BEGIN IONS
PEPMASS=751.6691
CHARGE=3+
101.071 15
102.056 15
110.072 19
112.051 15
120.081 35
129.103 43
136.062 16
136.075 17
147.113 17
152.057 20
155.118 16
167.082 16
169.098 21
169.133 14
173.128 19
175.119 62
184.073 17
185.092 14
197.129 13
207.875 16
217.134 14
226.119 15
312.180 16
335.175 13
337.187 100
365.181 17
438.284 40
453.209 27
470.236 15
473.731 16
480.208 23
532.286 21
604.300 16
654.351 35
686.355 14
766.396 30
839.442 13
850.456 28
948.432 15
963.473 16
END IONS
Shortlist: no confident match

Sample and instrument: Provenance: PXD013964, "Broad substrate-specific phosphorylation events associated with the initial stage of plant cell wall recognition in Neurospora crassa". Sample origin: Neurospora crassa. The sample: strain: FGSC 2489; genotype: wild type; medium: Vogel's salts, pre-grown on 2% sucrose; treatment: glucomannodextrins; dose: 2 mM; time: 2 minute; extract: IMAC phosphopeptide enrichment. Spectra from Q Exactive.